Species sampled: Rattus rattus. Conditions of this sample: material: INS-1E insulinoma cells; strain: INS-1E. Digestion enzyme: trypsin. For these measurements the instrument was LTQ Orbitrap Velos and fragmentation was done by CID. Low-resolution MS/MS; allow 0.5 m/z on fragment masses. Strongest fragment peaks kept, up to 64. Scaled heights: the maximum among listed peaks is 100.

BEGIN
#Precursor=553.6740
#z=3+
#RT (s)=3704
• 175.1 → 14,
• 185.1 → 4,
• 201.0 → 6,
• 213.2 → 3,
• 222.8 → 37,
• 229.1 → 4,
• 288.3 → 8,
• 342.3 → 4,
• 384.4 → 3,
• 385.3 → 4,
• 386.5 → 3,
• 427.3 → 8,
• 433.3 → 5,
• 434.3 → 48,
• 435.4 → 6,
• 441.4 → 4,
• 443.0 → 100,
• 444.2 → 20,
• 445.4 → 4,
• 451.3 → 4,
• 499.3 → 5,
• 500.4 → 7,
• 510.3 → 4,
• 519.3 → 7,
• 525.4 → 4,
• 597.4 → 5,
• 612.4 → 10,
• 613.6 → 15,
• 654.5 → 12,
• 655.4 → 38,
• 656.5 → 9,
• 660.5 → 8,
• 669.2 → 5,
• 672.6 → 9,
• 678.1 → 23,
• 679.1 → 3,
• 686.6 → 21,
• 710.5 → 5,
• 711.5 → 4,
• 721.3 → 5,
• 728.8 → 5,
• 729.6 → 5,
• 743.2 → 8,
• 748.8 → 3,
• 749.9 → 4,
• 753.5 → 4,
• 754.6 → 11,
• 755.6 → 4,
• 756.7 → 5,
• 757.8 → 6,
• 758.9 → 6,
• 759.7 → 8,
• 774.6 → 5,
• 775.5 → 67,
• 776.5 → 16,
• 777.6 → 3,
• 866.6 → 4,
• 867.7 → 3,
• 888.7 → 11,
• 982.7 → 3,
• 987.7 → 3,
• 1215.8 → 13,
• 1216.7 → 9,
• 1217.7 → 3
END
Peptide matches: {"(itraq8)-EIIDLVLDRIR": "99%"}
Chemical formula: C67[13C]7H131N20[15N]O21 | Theoretical neutral mass: 1658.0034 Da | Intensity explained: 71% | Bonds covered: 8 of 10 | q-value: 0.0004
Ions assigned: 175.1 [y1], 222.8 [y3^2], 288.3 [y2], 427.3 [y3-NH3], 434.3 [b1], 435.4 [b1 iso1], 443.0 [y7^2], 500.4 [y8^2], 519.3 [a2], 613.6 [y10^2], 654.5 [y5-H2O], 655.4 [y5-NH3], 656.5 [y5-NH3 iso1], 660.5 [b3], 672.6 [y5], 686.6 [b9^2], 743.2 [b10^2], 753.5 [y6-H2O], 754.6 [y6-NH3], 755.6 [y6-NH3 iso1], 775.5 [b4], 776.5 [b4 iso1], 866.6 [y7-H2O], 888.7 [b5], 987.7 [b6], 1215.8 [b8], 1216.7 [b8 iso1]